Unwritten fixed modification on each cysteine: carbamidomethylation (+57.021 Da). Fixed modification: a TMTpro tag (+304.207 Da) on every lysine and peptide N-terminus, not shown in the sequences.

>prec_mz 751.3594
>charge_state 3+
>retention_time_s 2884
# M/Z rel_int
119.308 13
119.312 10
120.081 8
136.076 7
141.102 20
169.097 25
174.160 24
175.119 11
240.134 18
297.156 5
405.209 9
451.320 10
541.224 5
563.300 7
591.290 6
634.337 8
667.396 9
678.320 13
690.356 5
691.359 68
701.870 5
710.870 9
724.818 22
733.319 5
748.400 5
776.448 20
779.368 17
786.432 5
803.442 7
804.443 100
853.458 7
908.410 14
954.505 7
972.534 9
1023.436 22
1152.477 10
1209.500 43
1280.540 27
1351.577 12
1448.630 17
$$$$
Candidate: EEAGLPAAGEDETSWTER (firm)
Mods: only the fixed ones
Calculated mass: 2251.0565 Da
Source protein: Chondroitin sulfate proteoglycan 5 (Cspg5, Q71M36)
Residues: 61-78
Species: Mus musculus
Observed mass: 2251.056 Da
Marked peaks: 804.443 (b5), 691.359 (b4), 1209.500 (y10), 1280.540 (y11), 169.097 (int PA), 1023.436 (y8), 724.818 (y13^2), 776.448 (a5), 141.102 (int PA-28), 240.134 (int PAA), 1448.630 (y13), 779.368 (y6), 908.410 (y7), 678.320 (y5), 1351.577 (y12), 175.119 (y1), 1152.477 (y9), 972.534 (b7), 405.209 (y3), 634.337 (b3), 563.300 (b2), 591.290 (y4), 786.432 (b5-18), 297.156 (int PAAG), 541.224 (int PAAGED)

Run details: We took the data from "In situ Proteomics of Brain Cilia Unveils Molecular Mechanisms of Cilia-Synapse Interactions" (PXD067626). In terms of species, the sample is from Mus musculus. Sample details: extract: streptavidin-enriched biotinylated proteins. The proteins had been digested by trypsin. The spectra were recorded with HCD fragmentation.